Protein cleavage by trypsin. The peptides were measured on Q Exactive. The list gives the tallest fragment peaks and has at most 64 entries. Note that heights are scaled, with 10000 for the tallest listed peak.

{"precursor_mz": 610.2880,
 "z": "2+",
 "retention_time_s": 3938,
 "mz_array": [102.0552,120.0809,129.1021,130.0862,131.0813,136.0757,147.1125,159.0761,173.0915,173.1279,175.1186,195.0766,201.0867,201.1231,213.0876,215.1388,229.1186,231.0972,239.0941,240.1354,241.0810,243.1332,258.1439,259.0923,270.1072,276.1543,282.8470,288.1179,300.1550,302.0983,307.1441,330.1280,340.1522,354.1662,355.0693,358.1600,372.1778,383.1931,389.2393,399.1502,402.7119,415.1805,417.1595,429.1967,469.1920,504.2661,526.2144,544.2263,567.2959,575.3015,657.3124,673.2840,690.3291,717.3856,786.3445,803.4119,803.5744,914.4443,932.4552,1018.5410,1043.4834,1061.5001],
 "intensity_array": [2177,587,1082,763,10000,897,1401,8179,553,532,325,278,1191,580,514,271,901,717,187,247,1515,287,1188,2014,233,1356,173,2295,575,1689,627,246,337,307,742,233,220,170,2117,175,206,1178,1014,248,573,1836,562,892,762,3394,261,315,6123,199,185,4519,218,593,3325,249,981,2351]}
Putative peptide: SAEELDADLEK
Confidence in the match: 99%
Not ruled out: none
Molecular formula: C50H82N12O23
Theoretical neutral mass: 1218.5616 Da
Bonds covered: 9 of 10
Precursor neutral mass: 1218.561 Da
Interpreted peaks: imm. E at 102.0552, y1-H2O at 129.1021, y1-NH3 at 130.0862, a2 at 131.0813, y1 at 147.1125, b2 at 159.0761, internal AE-CO at 173.0915, internal AE at 201.0867, internal LD-CO at 201.1231, internal EL-CO at 215.1388, internal LD at 229.1186, internal EE-CO at 231.0972, internal EE-H2O at 241.0810, internal EL at 243.1332, y2-H2O at 258.1439, internal EE at 259.0923, b3-H2O at 270.1072, y2 at 276.1543, b3 at 288.1179, internal LDA at 300.1550, internal DAD at 302.0983, internal AEE at 330.1280, internal ELD-H2O at 340.1522, internal EEL-H2O at 354.1662, internal ELD at 358.1600, internal EEL at 372.1778, y3 at 389.2393, b4-H2O at 399.1502, internal LDAD at 415.1805, b4 at 417.1595, internal ELDA at 429.1967, y4 at 504.2661, y5 at 575.3015, y6 at 690.3291, y7 at 803.4119, y8-H2O at 914.4443, y8 at 932.4552, y9-H2O at 1043.4834, y9 at 1061.5001